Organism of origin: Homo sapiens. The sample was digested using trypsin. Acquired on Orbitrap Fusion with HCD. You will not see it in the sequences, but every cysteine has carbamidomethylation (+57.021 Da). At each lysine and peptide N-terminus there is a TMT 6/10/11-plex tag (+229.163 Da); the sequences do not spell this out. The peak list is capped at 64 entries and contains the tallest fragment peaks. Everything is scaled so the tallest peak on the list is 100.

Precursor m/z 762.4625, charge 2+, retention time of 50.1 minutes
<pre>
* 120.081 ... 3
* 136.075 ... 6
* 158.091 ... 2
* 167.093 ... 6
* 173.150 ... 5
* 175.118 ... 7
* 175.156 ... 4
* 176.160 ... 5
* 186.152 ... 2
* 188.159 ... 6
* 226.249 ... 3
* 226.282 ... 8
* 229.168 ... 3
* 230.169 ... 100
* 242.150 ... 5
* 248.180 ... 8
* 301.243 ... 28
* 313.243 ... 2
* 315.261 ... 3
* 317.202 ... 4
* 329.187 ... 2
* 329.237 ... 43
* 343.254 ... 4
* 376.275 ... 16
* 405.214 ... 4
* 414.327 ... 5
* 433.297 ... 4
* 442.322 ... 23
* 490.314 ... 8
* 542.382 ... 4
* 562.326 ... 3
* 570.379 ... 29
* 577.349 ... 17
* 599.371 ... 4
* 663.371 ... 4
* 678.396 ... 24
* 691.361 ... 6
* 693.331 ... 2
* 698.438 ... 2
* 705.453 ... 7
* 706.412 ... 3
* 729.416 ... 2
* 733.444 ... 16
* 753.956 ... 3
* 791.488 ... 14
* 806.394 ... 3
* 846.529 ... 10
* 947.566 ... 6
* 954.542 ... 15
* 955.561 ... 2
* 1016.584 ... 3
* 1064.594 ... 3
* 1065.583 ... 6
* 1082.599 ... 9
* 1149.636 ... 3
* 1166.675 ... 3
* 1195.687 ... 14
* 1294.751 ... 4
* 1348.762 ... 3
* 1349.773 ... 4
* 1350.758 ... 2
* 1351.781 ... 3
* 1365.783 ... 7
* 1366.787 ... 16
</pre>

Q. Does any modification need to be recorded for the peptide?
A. Modifications to report: none.

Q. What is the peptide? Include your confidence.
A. VIQYLTSNK
Posterior probability: 0.99
Also possible: none in contention

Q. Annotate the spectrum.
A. 230.17 is cleaved tag, 329.24 is b1+, 570.38 is b3+, 301.24 is a1+, 678.40 is y4+, 442.32 is b2+, 577.35 is y3+, 733.44 is b4+, 376.28 is y1+, 954.54 is y6+, 1195.69 is y8+, 791.49 is y5+, 846.53 is b5+, 1082.60 is y7+, 490.31 is y2+, 947.57 is b6+, 1065.58 is y7-NH3+, 136.08 is Y immonium, 242.15 is int. IQ, 414.33 is a2+, 542.38 is a3+, 405.21 is int. IQY, 1064.59 is y7-H2O+

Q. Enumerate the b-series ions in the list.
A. b1, b2, b3, b4, b5 and b6.

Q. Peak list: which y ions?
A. y1, y2, y3, y4, y5, y6, y7 and y8.

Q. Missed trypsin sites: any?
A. Count: 0.